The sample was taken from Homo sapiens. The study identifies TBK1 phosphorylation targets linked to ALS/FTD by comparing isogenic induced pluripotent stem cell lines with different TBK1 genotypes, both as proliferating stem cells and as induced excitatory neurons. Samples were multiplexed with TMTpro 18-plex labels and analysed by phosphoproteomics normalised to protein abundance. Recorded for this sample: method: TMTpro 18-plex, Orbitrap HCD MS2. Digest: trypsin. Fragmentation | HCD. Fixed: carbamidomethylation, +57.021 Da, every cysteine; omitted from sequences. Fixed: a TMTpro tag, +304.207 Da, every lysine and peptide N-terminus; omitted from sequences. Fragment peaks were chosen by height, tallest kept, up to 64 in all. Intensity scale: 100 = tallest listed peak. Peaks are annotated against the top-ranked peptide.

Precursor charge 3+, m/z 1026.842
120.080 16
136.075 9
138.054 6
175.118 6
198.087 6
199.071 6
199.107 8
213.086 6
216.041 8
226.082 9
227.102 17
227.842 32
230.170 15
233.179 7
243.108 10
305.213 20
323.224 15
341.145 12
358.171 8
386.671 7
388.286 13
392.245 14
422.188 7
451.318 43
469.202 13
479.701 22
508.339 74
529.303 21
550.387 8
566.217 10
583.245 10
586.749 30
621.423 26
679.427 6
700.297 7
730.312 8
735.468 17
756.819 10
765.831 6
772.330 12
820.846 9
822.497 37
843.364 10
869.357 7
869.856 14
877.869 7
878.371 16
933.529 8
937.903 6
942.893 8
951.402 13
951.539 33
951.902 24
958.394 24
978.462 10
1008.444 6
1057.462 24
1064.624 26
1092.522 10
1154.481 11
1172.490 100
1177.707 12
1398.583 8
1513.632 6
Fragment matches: y1 = 451.32 | y2 = 508.34 | y3 = 621.42 | y4 = 735.47 | y5 = 822.50 | y6 = 951.54 | y7 = 1064.62 | y8 = 1177.71 | b1 = 392.25 | b2 = 529.30 | b3 = 772.33 | b3^2 = 386.67 | b4 = 843.36 | b4^2 = 422.19 | b5 = 958.39 | b5^2 = 479.70 | b6 = 1057.46 | b7 = 1172.49 | b7^2 = 586.75 | b9 = 1398.58 | b10^2 = 756.82 | b11^2 = 820.85 | b12^2 = 877.87 | b13^2 = 951.40 | y6-H2O = 933.53 | b7-H2O = 1154.48 | b12-NH3^2 = 869.36 | b13-NH3^2 = 942.89 | internal PE-CO = 199.11 | internal DP = 213.09 | internal PE = 227.10 | internal NQ = 243.11 | internal PEN = 341.15 | internal PENQ = 469.20 | internal PENQN = 583.25 | internal PENQNF = 730.31 | imm. F = 120.08 | imm. Y = 136.08 | imm. Y(ph) = 216.04 | tag ion = 305.21 | b12-NH3^2 M+1 = 869.86 | b13^2 M+1 = 951.90
Matches:
- SHY[Phospho]ADVDPENQNFLLESNLGK	secure, 99%
Chemical formula: C120[13C]14H207N30[15N]4O46P; Explained intensity: 79%; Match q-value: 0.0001; Order not shown by the fragments: P8-E9